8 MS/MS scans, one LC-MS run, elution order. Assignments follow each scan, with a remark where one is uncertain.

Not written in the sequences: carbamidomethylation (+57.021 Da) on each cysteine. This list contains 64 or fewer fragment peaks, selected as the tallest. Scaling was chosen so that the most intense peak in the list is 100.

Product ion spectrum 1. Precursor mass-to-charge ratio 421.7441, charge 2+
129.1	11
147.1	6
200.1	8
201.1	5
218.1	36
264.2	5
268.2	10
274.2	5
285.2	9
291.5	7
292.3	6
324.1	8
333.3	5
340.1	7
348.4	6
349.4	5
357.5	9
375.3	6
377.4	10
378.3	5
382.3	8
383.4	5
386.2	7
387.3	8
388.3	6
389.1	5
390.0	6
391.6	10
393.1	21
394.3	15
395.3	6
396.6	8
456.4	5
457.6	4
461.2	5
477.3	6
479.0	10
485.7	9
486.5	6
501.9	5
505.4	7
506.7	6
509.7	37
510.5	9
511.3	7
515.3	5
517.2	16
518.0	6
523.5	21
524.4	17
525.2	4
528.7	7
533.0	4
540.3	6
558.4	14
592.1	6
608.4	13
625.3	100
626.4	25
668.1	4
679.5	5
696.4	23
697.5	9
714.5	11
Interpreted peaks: {"147.1": "y1 +K", "218.1": "y2 +A", "333.3": "y3 +D", "461.2": "y4 +Q", "558.4": "y5 +P", "714.5": "y6 +R", "285.2": "b2 +KR", "382.3": "b3 +P", "625.3": "b5 +QD", "696.4": "b6 +A", "129.1": "y1-H2O", "200.1": "y2-H2O", "540.3": "y5-H2O", "268.2": "b2-NH3", "608.4": "b5-NH3", "626.4": "b5 isotope", "697.5": "b6 isotope"}
ID: KRPQDAK
Confidence: very high
PTMs: none
Theoretical neutral mass: 841.4770 Da
Source protein: Complement C3 (C3, P01024)
Protein positions: 1375-1381
Protein's organism: Homo sapiens
Specificity: one end was not made by the enzyme

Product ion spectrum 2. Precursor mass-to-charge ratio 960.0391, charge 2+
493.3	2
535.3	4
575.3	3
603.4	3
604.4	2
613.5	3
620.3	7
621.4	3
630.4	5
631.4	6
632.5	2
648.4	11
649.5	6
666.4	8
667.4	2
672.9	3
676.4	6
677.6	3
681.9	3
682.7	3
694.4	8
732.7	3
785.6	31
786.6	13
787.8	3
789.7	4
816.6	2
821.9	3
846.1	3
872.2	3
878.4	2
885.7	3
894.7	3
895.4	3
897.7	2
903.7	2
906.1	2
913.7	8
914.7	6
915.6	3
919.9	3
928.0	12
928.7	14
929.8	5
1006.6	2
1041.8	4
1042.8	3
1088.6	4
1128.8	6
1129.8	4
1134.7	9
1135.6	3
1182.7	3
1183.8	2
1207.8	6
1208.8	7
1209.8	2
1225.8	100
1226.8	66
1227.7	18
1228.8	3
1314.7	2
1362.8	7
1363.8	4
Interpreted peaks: {"785.6": "y7", "913.7": "y8 +K", "1128.8": "y10 +SQ", "1225.8": "y11 +P", "1362.8": "y12 +H", "694.4": "b6", "1006.6": "b9 +PSQ", "1134.7": "b10 +K", "1207.8": "y11-H2O", "1208.8": "y11-NH3", "676.4": "b6-H2O", "666.4": "a6", "677.6": "b6-H2O isotope", "786.6": "y7 isotope", "914.7": "y8 isotope", "1129.8": "y10 isotope", "1135.6": "b10 isotope", "1209.8": "y11-NH3 isotope", "1226.8": "y11 isotope", "1363.8": "y12 isotope"}
ID: LS(fo)INTHPSQKPLSITVR
Confidence: moderate
Lower-ranked matches: (fo)-LSINTHPSQKPLSITVR - very low
Source protein: Complement C3 (C3, P01024)
Protein positions: 409-425
Protein's organism: Homo sapiens

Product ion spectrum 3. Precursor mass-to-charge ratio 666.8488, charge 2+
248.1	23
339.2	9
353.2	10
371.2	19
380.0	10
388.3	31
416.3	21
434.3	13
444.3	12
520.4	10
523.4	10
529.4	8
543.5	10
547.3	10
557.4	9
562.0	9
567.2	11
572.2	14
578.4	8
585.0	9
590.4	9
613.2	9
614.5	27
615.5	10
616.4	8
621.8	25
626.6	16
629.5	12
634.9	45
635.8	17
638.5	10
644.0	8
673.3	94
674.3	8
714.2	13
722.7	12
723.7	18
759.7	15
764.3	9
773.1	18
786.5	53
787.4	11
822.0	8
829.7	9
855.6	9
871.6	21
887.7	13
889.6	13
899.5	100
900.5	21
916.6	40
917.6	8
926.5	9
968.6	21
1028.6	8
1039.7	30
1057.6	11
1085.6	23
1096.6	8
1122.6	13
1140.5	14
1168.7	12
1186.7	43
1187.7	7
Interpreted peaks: {"248.1": "y2 +TK", "434.3": "y4 +S(fo)A", "547.3": "y5 +I", "388.3": "y7^2 +DL", "889.6": "y8 +N", "523.4": "y9^2 +R", "444.3": "b3 +TWR", "673.3": "b5 +ND", "786.5": "b6 +L", "899.5": "b7 +I", "1085.6": "b9 +S(fo)A", "1186.7": "b10 +T", "529.4": "y5-H2O", "1168.7": "b10-H2O", "416.3": "a3 or y4-H2O", "871.6": "y8-H2O or a7", "674.3": "b5 isotope", "787.4": "b6 isotope", "900.5": "b7 isotope", "1187.7": "b10 isotope"}
ID: TWRNDLIS(fo)ATK
Confidence: moderate
Lower-ranked matches: TWRNDLISAT(fo)K - very low
Source protein: Inter-alpha-trypsin inhibitor heavy chain H2 (ITIH2, P19823)
Protein positions: 357-367
Protein's organism: Homo sapiens

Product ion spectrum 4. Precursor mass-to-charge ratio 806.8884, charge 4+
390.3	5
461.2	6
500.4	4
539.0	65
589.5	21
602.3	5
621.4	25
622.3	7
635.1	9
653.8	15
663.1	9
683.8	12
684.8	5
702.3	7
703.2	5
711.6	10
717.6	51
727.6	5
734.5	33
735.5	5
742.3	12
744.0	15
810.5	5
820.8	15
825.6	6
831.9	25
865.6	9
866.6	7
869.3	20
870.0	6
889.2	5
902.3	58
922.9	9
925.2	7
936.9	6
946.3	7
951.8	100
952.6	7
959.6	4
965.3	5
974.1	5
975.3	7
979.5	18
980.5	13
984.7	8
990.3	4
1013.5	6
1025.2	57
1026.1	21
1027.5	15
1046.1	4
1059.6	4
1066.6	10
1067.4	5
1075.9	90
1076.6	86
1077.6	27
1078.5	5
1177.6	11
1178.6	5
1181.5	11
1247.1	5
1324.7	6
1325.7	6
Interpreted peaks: {"461.2": "y5", "621.4": "y6 +C", "734.5": "y7 +I", "865.6": "y8 +M", "979.5": "y9 +N", "539.0": "y10^2 +P", "653.8": "y12^2 +FT(-h2o)", "1013.5": "y19^2", "1059.6": "y10-NH3", "500.4": "b4-NH3", "622.3": "y6 isotope", "735.5": "y7 isotope", "866.6": "y8 isotope", "980.5": "y9 isotope"}
ID: CKEVKVEKPTADAEAYVFT(-h2o)PNMICAGGEK
Confidence: very low
Lower-ranked matches: CKEVKVEKPTAD(-h2o)AEAYVFTPNMICAGGEK - very low; CKEVKVEKPT(-h2o)ADAEAYVFTPNMICAGGEK - very low; CKEVKVEKPTADAE(-h2o)AYVFTPNMICAGGEK - very low

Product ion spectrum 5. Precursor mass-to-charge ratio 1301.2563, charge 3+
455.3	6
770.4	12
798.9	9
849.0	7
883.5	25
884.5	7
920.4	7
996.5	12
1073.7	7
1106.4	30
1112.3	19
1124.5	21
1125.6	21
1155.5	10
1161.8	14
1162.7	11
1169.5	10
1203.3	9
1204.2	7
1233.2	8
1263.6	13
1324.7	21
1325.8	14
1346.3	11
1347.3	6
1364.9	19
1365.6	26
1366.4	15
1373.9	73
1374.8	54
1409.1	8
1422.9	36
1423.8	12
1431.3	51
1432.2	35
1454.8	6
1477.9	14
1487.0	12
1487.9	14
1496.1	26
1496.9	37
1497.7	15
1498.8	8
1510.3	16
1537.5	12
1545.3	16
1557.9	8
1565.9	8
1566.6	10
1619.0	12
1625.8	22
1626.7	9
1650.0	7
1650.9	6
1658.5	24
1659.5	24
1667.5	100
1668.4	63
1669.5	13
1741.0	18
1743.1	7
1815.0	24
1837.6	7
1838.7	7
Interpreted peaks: {"770.4": "y6", "883.5": "y7 +I", "996.5": "y8 +I", "1124.5": "y9 +Q", "1324.7": "y11 +TV", "1496.9": "y13 +GD", "1625.8": "y14 +E", "1125.6": "y20^2", "1373.9": "y25^2", "1431.3": "y26^2 +N(deam)", "1496.1": "y27^2 +E", "1667.5": "y30^2 +PFV", "1112.3": "y30^3", "1815.0": "y32^2 +FF", "1263.6": "y33^3 +C", "1155.5": "b9", "1565.9": "b13", "1510.3": "b27^2", "1566.6": "b28^2 +I", "1557.9": "b28-H2O^2", "884.5": "y7 isotope", "1325.8": "y11 isotope", "1626.7": "y14 isotope"}
ID: LCFFPFVEN(deam)GHSESSGQ(deam)THLEGDTVQIICNTGYR
Confidence: high
PTMs: deamidation on N9 and deamidation on Q17
Theoretical neutral mass: 3900.7360 Da

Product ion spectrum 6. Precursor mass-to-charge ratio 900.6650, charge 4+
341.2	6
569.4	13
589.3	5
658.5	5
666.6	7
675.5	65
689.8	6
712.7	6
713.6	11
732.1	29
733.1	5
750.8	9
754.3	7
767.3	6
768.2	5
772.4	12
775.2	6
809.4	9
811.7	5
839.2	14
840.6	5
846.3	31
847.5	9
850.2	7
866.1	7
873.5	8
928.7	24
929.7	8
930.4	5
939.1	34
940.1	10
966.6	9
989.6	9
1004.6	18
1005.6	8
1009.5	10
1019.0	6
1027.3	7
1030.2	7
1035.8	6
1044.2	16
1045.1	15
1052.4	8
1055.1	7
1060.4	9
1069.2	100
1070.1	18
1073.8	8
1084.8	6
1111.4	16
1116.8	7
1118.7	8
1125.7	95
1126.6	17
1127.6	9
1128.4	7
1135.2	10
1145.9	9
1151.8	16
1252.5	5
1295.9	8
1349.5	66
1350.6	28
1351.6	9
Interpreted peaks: {"846.3": "y7", "1009.5": "y8 +Y", "1252.5": "y10 +DQ", "1349.5": "y11 +P", "675.5": "y11^2", "1118.7": "b9", "839.2": "b14^2", "939.1": "b16^2 +SL", "1004.6": "b17^2 +M", "1069.2": "b18^2 +E", "1125.7": "b19^2 +L", "750.8": "b19^3", "1151.8": "b29^3", "569.4": "y5 or y9^2", "732.1": "y12^2 or y6", "1350.6": "y11 isotope"}
ID: MRKDDIMLDEGMLQSLMELPDQYNYGMYAK at M+1
Confidence: high
PTMs: none
Theoretical neutral mass: 3597.6322 Da
Source protein: Complement component C8 alpha chain (C8A, P07357)
Protein positions: 303-332
Protein's organism: Homo sapiens

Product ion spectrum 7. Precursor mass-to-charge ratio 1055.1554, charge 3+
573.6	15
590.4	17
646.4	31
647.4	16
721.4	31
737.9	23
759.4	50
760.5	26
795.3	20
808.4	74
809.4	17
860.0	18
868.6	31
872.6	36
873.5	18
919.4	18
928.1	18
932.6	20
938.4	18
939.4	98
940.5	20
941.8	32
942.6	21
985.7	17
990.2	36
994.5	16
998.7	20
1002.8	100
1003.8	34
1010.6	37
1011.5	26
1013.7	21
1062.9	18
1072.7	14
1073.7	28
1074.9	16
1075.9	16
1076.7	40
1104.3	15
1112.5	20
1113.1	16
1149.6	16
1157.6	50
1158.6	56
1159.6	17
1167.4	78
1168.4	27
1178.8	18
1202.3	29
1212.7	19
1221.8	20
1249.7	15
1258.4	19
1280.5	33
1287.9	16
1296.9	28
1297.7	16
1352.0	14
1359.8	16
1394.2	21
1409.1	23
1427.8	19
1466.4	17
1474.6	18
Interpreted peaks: {"590.4": "y5", "721.4": "y6 +M", "808.4": "y7 +S", "939.4": "y8 +M", "1167.4": "y10 +EV", "1280.5": "y11 +L", "1427.8": "y12 +F", "1359.8": "b12", "1474.6": "b13 +D", "868.6": "b15^2 +FN", "941.8": "b16^2 +F", "998.7": "b17^2 +L", "1062.9": "b18^2 +E", "1112.5": "b19^2 +V", "1221.8": "b21^2 +MS", "1352.0": "b23^2 +ME", "1409.1": "b24^2 +N(deam)", "1466.4": "b25^2 +N", "1212.7": "b21-H2O^2", "737.9": "b13^2 or y19^3", "809.4": "y7 isotope", "940.5": "y8 isotope", "1168.4": "y10 isotope"}
ID: FPLYNLGFGHNVDFNFLEVMSMEN(deam)NGR at M+1
Confidence: high
PTMs: deamidation on N24
Theoretical neutral mass: 3161.4375 Da
Source protein: Inter-alpha-trypsin inhibitor heavy chain H1 (ITIH1, P19827)
Protein positions: 428-454
Protein's organism: Homo sapiens

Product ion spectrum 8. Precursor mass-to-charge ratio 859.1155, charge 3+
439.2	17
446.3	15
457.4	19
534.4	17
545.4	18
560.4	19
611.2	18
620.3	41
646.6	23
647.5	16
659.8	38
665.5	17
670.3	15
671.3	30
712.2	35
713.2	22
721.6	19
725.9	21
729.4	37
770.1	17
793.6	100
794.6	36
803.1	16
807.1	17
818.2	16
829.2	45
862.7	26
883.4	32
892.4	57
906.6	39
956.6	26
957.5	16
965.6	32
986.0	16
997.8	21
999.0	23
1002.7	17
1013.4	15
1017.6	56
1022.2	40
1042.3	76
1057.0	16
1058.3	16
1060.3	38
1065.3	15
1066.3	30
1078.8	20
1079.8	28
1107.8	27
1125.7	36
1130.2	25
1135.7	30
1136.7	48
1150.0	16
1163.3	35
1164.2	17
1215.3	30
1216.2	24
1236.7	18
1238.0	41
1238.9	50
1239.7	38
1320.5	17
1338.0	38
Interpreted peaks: {"446.3": "y4", "646.6": "y6 +LS", "793.6": "y7 +F", "906.6": "y8 +L", "1078.8": "y10 +N(deam)G", "1135.7": "y11 +G", "1236.7": "y12 +T", "1338.0": "y13 +T", "725.9": "y14^2 +L", "1060.3": "y20^2", "1238.0": "y23^2 +LNQ", "457.4": "b4", "997.8": "b9", "1125.7": "b10 +Q", "1238.9": "b11 +L", "807.1": "b15^2", "892.4": "b17^2 +GL", "965.6": "b18^2 +F", "1022.2": "b19^2 +L", "1130.2": "b21^2 +SE", "1215.3": "b23^2 +GL", "1107.8": "b10-H2O", "712.2": "b13-H2O^2", "883.4": "b17-H2O^2", "956.6": "b18-H2O^2", "1013.4": "b19-H2O^2", "794.6": "y7 isotope", "1239.7": "b11 isotope"}
ID: TLNQPDSQLQLTTGN(deam)GLFLSEGLK
Confidence: very high
PTMs: deamidation on N15
Theoretical neutral mass: 2574.3177 Da
Source protein: Alpha-1-antitrypsin (SERPINA1, P01009)
Protein positions: 126-149
Protein's organism: Homo sapiens

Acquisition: The sample under study is from Homo sapiens. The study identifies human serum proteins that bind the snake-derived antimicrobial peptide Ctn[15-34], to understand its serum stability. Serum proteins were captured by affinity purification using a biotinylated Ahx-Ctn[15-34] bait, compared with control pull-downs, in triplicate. enzyme=trypsin. For these measurements the instrument was LTQ Orbitrap Velos and fragmentation was done by CID. Expect fragment mass errors of up to 0.5 m/z.